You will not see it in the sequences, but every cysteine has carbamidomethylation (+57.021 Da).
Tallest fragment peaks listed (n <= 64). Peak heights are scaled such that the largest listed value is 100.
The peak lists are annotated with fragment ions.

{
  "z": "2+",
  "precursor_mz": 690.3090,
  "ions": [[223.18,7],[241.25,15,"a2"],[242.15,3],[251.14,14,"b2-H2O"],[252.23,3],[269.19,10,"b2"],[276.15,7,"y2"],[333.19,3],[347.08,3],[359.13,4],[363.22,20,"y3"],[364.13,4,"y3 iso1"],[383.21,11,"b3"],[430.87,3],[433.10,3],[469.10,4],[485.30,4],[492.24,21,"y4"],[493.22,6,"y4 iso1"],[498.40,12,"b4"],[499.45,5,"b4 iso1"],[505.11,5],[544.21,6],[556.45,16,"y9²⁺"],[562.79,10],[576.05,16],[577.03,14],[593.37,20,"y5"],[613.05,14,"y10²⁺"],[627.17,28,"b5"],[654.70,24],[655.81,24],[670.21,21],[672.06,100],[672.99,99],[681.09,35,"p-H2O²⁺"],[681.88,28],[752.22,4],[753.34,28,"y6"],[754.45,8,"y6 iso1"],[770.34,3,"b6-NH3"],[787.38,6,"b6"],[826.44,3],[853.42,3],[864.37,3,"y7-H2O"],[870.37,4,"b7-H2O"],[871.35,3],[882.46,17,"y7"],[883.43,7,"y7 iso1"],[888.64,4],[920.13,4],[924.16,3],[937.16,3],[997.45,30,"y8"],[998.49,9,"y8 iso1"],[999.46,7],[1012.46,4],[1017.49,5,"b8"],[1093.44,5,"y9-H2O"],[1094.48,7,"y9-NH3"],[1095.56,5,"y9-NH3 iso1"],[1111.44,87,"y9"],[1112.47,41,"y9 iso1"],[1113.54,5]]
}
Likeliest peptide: (ac)-LLNDECTESTR (confidence 85%)
Modified residues: acetylation on the N-terminus
Calculated mass: 1378.6035 Da
Error: -0.0 ppm
Explained intensity: 54%
Cleavages seen: 9 of 10
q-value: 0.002

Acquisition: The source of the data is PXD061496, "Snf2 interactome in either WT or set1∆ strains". Taxonomy: Saccharomyces cerevisiae. The study asks whether the histone H3K4 methyltransferase complex SET1C/COMPASS interacts with and methylates the SWI/SNF remodeler subunit Snf2 in vivo. GFP-tagged Snf2 was affinity-purified with GFP nanobodies from wild-type and set1 deletion yeast strains (three biological replicates each, plus untagged controls), and co-purifying proteins and modifications were identified by LC-MS/MS. Recorded for this sample: material: Snf2-GFP affinity purification; extract: GFP nanobody pull-down, in-gel trypsin digest. Protein digestion was performed with trypsin. Recorded on Orbitrap Fusion. Expect fragment mass errors of up to 0.5 m/z.